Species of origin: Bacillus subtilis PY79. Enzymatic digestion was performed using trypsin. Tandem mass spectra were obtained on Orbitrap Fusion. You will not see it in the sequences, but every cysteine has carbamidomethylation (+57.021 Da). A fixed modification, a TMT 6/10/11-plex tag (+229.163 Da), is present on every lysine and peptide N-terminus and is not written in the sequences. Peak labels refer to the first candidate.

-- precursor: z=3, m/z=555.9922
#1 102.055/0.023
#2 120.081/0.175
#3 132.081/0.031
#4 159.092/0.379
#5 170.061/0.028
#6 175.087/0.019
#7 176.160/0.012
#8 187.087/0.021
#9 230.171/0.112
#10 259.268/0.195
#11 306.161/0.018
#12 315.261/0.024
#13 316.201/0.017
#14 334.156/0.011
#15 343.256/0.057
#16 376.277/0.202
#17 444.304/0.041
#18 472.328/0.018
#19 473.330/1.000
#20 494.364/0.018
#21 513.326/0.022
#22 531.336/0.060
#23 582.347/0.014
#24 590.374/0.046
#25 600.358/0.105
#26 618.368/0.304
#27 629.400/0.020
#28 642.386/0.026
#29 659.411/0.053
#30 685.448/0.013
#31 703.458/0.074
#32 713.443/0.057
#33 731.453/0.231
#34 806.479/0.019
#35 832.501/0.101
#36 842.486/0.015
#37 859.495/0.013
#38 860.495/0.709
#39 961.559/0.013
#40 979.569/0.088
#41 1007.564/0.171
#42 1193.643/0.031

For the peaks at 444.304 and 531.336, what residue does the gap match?
With a residue mass of 87.032, serine (S) matches the gap of 87.032.

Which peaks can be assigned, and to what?
102.055 Imm-E; 120.081 Imm-F; 159.092 Imm-W; 230.171 whole tag; 306.161 internal FW-CO; 315.261 a(1)+; 334.156 internal FW; 343.256 b(1)+; 376.277 y(1)+; 444.304 b(2)+; 473.330 y(2)+; 513.326 b(3)-H2O+; 531.336 b(3)+; 590.374 a(4)+; 600.358 b(4)-H2O+; 618.368 b(4)+; 642.386 y(3)-NH3+; 659.411 y(3)+; 703.458 a(5)+; 713.443 b(5)-H2O+; 731.453 b(5)+; 806.479 y(4)+; 832.501 a(6)+; 842.486 b(6)-H2O+; 860.495 b(6)+; 979.569 a(7)+; 1007.564 b(7)+; 1193.643 b(8)+

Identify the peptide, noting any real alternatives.
LTSSIEFWPK - 0.99

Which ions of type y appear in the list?
y1, y2, y3 and y4.

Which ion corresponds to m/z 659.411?
The m/z 659.411 peak is y(3)+, meaning the last 3 residues (WPK), charge 1+.

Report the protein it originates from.
Uncharacterized FAD-linked oxidoreductase YgaK (ygaK, Q796Y5), residues 237 to 246.